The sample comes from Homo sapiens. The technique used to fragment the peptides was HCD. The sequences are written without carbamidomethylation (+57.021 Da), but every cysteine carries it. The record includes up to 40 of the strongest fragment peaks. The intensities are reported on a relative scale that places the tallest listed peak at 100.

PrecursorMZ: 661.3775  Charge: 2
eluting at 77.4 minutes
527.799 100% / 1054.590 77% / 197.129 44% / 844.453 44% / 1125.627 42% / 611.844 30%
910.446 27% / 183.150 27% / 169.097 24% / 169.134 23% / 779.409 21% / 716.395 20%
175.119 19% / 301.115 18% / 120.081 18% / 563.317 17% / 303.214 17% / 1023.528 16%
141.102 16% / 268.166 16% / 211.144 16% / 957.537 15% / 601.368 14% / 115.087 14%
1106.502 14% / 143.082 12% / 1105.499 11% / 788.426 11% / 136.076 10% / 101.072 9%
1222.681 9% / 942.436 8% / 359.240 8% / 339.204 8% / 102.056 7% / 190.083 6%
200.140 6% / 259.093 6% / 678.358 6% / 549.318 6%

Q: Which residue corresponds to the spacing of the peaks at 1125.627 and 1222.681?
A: Subtraction gives 97.054, which matches the residue mass of proline (P) (97.053).

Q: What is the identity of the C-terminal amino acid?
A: R = arginine.

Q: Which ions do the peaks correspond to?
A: {"y1": 175.119, "y3": 359.240, "y5": 601.368, "y6": 716.395, "y7": 844.453, "y8": 957.537, "y9": 1054.590, "y9(2+)": 527.799, "y10": 1125.627, "y10(2+)": 563.317, "y11": 1222.681, "y11(2+)": 611.844, "b2": 197.129, "b3": 268.166, "a2": 169.134, "internal PA-CO": 141.102, "internal PA": 169.097, "internal PI-CO": 183.150, "internal PI": 211.144, "internal PIQ": 339.204, "immonium Q": 101.072, "immonium E": 102.056}

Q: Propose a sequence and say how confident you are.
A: VPAPIQDLEALR
Assignment confidence: 0.99

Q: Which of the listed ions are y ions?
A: y1, y3, y5, y6, y7, y8, y9, y10 and y11.